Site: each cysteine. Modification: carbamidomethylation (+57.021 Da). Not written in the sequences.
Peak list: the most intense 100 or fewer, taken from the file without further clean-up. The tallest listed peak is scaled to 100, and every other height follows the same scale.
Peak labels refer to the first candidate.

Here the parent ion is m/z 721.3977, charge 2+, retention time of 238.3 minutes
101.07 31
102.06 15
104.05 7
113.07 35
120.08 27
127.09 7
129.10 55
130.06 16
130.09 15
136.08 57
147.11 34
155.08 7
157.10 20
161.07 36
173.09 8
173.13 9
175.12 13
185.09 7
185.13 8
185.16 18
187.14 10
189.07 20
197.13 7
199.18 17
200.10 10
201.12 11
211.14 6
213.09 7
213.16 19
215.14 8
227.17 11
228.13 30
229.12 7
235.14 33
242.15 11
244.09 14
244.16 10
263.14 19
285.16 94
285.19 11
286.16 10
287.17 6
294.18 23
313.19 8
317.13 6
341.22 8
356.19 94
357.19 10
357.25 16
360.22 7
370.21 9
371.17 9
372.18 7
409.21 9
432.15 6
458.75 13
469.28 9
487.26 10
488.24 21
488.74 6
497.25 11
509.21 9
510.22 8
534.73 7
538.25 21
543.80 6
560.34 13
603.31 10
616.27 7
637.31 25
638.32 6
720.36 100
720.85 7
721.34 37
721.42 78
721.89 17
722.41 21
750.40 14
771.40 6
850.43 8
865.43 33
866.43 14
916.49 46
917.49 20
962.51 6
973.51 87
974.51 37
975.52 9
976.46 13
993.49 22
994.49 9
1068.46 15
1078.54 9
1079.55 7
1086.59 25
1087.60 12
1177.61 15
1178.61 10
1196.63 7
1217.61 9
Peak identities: 147.11 -> y1 | 360.22 -> y3 | 560.34 -> y5 | 916.49 -> y8 | 458.75 -> y8++ | 973.51 -> y9 | 487.26 -> y9++ | 1086.59 -> y10 | 543.80 -> y10++ | 157.10 -> b1 | 228.13 -> b2 | 285.16 -> b3 | 356.19 -> b4 | 469.28 -> b5 | 130.09 -> y1-NH3 | 129.10 -> a1 | 200.10 -> internal-AGA | 242.15 -> internal-GAI | 313.19 -> internal-AGAI | 286.16 -> b3 iso1 | 357.19 -> b4 iso1 | 917.49 -> y8 iso1 | 974.51 -> y9 iso1 | 975.52 -> y9 iso2 | 1087.60 -> y10 iso1
Call: (carb)-IAGAIGPCVSLNVK, near certain
Modified residues: carbamylation on the N-terminus
Formula: C62H108N18O19S
Matched intensity: 37%
Source protein: Protein transport protein Sec23B (SEC23B, Q15437)
Residues: 418-431
Species: Homo sapiens
Observed mass: 1440.781 Da

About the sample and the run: Sample origin: Homo sapiens. The digesting enzyme was trypsin. How were the ions fragmented? By HCD.